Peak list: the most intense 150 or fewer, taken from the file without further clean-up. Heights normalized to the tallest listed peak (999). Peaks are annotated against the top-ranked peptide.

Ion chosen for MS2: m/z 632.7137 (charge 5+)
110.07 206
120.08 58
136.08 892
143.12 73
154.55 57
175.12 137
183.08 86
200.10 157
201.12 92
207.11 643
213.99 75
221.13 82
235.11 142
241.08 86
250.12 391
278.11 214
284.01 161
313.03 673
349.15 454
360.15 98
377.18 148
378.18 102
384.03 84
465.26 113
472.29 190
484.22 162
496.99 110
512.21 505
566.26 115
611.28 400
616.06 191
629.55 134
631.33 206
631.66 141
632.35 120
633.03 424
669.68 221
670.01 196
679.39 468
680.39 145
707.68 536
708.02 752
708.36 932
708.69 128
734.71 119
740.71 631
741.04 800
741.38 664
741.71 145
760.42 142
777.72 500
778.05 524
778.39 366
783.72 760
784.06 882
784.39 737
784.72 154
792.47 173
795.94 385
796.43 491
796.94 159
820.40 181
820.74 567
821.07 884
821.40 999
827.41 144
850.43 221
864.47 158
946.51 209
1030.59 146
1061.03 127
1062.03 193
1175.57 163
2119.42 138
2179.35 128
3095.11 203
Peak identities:
110.07: immonium H
120.08: immonium F
136.08: immonium Y
175.12: y1
200.10: internal AQ
207.11: a2
235.11: b2
250.12: internal YN-CO
278.11: internal YN
349.15: b3
377.18: internal NYV
465.26: y7++
484.22: a4
512.21: b4
611.28: b5
679.39: y5
680.39: y5 iso1
707.68: y17+++
740.71: y18+++
741.04: y18+++ iso1
741.38: y18+++ iso2
741.71: y18+++ iso3
760.42: y12++
783.72: y19+++
784.06: y19+++ iso1
784.39: y19+++ iso2
784.72: y19+++ iso3
792.47: y6
795.94: y13++
864.47: y14++
1030.59: y8
1061.03: y17++
Ranking:
- AYNYVAQEVDDYHAFQTLTHIYNKVR selected as M+1 [0.90]
Molecular formula: C144H208N38O43
From protein: UDP-glucose:glycoprotein glucosyltransferase 1 (UGGT1, Q9NYU2)
Residues: 554-579
Precursor neutral mass: 3158.532 Da (M+1 peak)

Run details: Source organism: Homo sapiens. Proteolysis: trypsin. These are HCD spectra.